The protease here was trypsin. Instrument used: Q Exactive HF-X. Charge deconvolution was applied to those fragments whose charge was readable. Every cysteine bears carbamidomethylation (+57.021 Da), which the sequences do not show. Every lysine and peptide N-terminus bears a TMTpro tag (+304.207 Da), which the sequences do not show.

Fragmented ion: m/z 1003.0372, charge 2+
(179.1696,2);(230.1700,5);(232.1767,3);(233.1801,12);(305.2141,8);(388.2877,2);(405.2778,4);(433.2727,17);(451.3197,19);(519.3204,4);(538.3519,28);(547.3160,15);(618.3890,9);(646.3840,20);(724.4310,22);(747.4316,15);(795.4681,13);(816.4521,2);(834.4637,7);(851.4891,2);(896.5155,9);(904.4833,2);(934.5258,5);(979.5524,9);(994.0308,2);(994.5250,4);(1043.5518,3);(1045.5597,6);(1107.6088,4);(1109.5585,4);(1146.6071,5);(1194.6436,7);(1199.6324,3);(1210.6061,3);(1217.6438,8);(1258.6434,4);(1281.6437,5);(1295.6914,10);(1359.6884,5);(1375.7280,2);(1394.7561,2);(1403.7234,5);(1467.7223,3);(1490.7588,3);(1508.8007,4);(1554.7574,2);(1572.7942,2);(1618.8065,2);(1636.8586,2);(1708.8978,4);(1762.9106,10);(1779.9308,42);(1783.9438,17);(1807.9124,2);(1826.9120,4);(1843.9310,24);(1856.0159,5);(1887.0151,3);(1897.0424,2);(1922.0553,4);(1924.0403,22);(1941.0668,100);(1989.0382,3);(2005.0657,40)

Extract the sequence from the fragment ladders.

The precursor is at m/z 1003.0372, its charge is 2+, and its neutral mass is 2004.060 Da.

Stepping through the y ions from the C-terminus, beginning from water plus a proton (19.018):
y1 451.3197: +432.3019 = K(+304.21)
y2 538.3519: +87.0322 = S
y3 724.4310: +186.0791 = W
y4 795.4681: +71.0371 = A
y5 896.5155: +101.0474 = T
y6 1043.5518: +147.0363 = M(+15.99)
y8 1258.6434: +215.0916 = a gap that could be N + T, or Q + S
y9 1359.6884: +101.0450 = T
y11 1572.7942: +213.1058 = a gap that could be G + R, or N + V
Step from the last y ion to MH+: 432.27 = Q with the terminal +304.21

b series, reading in from the N-terminus, initial value a proton (1.007):
b1 433.2727: +432.2654 = Q with the terminal +304.21
b2 547.3160: +114.0433 = N
b3 646.3840: +99.0680 = V
b4 747.4316: +101.0476 = T
b5 834.4637: +87.0321 = S
b7 1109.5585: +275.0948 = a gap that could be M(+15.99) + Q
b8 1210.6061: +101.0476 = T
b9 1281.6437: +71.0376 = A
b10 1467.7223: +186.0786 = W
b11 1554.7574: +87.0351 = S
Remaining mass between the last b ion and MH+ - H2O: 432.30 = K(+304.21)

The complement of y 1043.5518 lies 128.06 from b 834.4637: Q

QNVTSQM(+15.99)TAWSK matches; calculated mass 2004.060 Da.

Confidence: high
Peak identities:
2005.0657  p
538.3519  y2
724.4310  y3
646.3840  b3
451.3197  y1
433.2727  b1
547.3160  b2
747.4316  b4
795.4681  y4
1295.6914  y9-CH4SO
618.3890  a3
896.5155  y5
979.5524  y6-CH4SO
1217.6438  b9-CH4SO
305.2141  whole tag
834.4637  b5
1194.6436  y8-CH4SO
1045.5597  b7-CH4SO
1146.6071  b8-CH4SO
1359.6884  y9
1281.6437  b9
1403.7234  b10-CH4SO
1508.8007  y11-CH4SO
405.2778  a1
1258.6434  y8
1107.6088  y7-CH4SO
1109.5585  b7
519.3204  a2
994.5250  p-NH3++
1210.6061  b8
1490.7588  b11-CH4SO
1467.7223  b10
1043.5518  y6
1572.7942  y11
1394.7561  y10-CH4SO
994.0308  p-H2O++
816.4521  b5-H2O
1554.7574  b11